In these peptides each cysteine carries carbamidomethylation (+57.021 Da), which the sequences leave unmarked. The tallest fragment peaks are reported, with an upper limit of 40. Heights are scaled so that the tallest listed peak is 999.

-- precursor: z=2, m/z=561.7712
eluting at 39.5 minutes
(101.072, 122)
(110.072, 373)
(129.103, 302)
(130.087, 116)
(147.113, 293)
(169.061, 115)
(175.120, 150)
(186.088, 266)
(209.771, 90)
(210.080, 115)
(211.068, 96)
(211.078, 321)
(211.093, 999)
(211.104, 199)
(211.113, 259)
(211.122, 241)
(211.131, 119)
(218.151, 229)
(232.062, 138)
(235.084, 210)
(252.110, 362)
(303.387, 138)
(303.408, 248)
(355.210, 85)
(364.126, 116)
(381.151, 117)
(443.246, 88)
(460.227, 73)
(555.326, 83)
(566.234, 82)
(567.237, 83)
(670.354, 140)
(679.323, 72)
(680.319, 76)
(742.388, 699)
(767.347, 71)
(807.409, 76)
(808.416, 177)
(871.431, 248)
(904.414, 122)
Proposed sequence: NHEPNNLER, 90%
Mods: none
Calculated mass: 1121.5214 Da
Bonds covered: 3 of 8
Protein match: UPF0389 protein CG9231 (CG9231, Q9VW12)
Measured neutral mass: 1121.528 Da
Order taken from the database: N1-H2, P4-E8
Peak assignments: 175.12 (y1), 742.39 (y6), 871.43 (y7), 252.11 (b2), 381.15 (b3), 235.08 (b2-NH3), 364.13 (b3-NH3), 110.07 (immonium H)

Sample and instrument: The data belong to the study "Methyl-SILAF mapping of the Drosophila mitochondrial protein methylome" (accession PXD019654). The sample analysed here came from Drosophila melanogaster. Larvae grown on holidic food with light or isotope-labelled serine; total larval proteins reduced, alkylated, trypsin-digested, desalted on C18; LC-MS/MS on Q Exactive HF. Protease: trypsin. Peptides were fragmented with HCD.